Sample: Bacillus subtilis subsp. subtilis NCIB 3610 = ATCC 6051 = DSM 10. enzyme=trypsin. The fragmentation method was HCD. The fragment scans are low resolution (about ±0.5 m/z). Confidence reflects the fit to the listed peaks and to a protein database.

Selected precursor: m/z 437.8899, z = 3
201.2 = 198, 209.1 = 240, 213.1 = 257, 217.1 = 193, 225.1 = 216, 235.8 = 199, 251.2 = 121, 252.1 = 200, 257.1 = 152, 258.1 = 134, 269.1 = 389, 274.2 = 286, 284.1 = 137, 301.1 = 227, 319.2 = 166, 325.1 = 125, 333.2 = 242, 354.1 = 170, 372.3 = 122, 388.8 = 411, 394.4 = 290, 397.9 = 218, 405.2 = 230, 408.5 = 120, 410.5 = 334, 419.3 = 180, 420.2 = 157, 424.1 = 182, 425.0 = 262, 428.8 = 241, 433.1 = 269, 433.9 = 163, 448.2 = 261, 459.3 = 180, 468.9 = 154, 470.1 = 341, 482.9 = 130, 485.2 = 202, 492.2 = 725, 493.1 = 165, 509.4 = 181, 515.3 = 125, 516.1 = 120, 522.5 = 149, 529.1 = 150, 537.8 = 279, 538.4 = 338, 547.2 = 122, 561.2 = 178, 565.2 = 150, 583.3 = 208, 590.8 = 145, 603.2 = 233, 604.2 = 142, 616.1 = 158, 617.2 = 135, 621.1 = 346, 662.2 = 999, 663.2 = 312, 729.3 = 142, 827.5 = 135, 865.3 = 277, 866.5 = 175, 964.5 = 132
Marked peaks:
333.2,y(3)
470.1,y(4)
235.8,y(4) 2+
827.5,y(7)
522.5,y(9) 2+
590.8,y(10) 2+
269.1,b(2)
485.2,b(4)
616.1,b(5)
729.3,b(6)
583.3,y(5) or b(10) 2+
Peptide candidates:
1) MHSEMLLHSVK - 99%
Modified residues: none; Monoisotopic mass: 1310.6475 Da; Explained intensity: 16%; Bonds covered: 7 of 10; Protein: Protein YxiB (yxiB, P42294); Neutral mass: 1310.648 Da; Order taken from the database: S3-E4, S9-K11